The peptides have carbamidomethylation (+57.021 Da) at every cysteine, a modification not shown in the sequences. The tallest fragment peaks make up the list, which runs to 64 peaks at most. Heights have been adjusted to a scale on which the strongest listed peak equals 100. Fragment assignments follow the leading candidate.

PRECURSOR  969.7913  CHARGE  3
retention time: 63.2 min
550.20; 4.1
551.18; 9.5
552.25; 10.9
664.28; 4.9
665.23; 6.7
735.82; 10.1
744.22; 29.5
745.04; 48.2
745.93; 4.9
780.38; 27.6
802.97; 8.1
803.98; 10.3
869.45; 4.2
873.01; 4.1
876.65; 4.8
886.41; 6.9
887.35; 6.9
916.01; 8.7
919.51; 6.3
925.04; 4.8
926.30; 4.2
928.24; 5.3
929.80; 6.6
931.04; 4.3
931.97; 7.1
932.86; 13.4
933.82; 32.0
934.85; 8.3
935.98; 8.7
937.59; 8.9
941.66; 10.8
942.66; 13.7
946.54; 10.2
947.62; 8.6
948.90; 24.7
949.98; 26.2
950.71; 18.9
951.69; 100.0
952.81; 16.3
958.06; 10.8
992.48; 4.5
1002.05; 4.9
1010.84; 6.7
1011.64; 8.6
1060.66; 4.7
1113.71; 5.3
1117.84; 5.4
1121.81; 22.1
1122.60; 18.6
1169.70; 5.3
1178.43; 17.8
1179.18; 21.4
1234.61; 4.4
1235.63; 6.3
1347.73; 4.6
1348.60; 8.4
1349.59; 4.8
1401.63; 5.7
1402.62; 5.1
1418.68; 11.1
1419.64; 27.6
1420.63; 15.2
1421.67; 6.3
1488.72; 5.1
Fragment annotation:
551.18  y4+
664.28  y5+ +L
1234.61  y10+
1347.73  b14+
1418.68  b15+ +A
951.69  b20++
1002.05  b21++ +T
1179.18  b24++ +KLL
1401.63  b15-NH3+
942.66  b20-H2O++
1402.62  b15-NH3+ isotope
Peptide: QGSSGGEVTVEMNAAPGTDLTKLLNDM[Oxidation]R
Conf.: unlikely
Measured neutral mass: 2906.352 Da

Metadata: Species in the dataset: Homo sapiens and Mus musculus. Sample details: treatment: ITGAV immunoprecipitation; extract: anti-ITGAV pull-down with streptavidin magnetic beads. The peptides come from proteins digested with trypsin. Which instrument and fragmentation? Orbitrap Fusion Lumos and CID. Fragment masses are of low resolution, good to about 0.5 m/z.